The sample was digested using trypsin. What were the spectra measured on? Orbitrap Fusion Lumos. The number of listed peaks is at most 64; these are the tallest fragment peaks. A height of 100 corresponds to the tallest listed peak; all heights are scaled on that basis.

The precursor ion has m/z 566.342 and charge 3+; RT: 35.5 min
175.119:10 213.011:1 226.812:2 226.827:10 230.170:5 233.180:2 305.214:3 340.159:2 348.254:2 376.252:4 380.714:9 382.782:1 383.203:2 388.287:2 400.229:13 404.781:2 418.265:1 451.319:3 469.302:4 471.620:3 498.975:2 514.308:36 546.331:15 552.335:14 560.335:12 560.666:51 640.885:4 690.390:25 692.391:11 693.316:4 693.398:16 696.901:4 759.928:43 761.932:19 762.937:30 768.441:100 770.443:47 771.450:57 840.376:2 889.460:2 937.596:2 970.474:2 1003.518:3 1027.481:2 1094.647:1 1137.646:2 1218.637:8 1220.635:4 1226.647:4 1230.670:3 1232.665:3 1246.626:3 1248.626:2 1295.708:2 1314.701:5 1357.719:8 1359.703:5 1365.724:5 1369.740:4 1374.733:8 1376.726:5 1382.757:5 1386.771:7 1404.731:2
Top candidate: (tmtpro)-AK(tmtpro)EFGRPQR
P(correct): 98%
Intensity explained: 18%
Cleavages seen: 5 of 8
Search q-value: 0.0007
Observed mass: 1696.004 Da
Stretches of unproven order: F4-R6, P7-Q8
Peaks accounted for: [(175.119, "y1"), (305.214, "whole tag"), (348.254, "a1"), (376.252, "b1"), (380.714, "y6 2+"), (383.203, "y3-NH3"), (400.229, "y3"), (404.781, "b2 2+"), (469.302, "b3 2+"), (560.335, "prec-H2O 3+"), (560.666, "prec-NH3 3+"), (640.885, "b6-NH3 2+"), (889.460, "y7"), (937.596, "b3")]